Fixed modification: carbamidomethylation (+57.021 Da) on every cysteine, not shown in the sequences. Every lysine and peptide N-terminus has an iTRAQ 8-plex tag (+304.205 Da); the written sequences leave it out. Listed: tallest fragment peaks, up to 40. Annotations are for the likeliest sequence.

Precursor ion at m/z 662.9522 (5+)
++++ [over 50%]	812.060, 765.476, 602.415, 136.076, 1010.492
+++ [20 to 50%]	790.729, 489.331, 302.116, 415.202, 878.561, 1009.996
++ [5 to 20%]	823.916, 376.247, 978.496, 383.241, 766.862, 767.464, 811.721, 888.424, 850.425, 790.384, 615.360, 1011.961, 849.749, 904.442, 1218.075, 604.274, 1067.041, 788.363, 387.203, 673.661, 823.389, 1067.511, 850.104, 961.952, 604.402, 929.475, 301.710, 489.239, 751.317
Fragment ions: 489.239 (y4), 766.862 (y10++), 1009.996 (y14++), 673.661 (y14+++), 811.721 (y18+++), 376.247 (b1), 489.331 (b2), 602.415 (b3), 765.476 (b4), 878.561 (b5), 302.116 (internal PGM(ox)), 415.202 (internal IPGM(ox)), 136.076 (imm Y)
Top candidate: ALLYIPGM(ox)LPFELSKDM(ox)FDENAR
Match confidence: 90%
Molecular formula: C136[13C]14H236N34[15N]2O43S2; Monoisotopic mass: 3309.7239 Da; Bonds covered: 8 of 22; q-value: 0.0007; Protein match: Heat shock protein Hsp90 (HSP90, B7GEF7); Protein positions: 354-376; Organism: Phaeodactylum tricornutum; Neutral mass: 3309.725 Da; Order taken from the database: P6-L9, P10-L13, S14-D19, E20-R23

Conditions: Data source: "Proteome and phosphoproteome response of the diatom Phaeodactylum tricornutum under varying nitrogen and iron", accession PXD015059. Sample: Phaeodactylum tricornutum. Experimental condition: material: cells. Cleavage enzyme: trypsin. Instrument: LTQ Orbitrap Velos.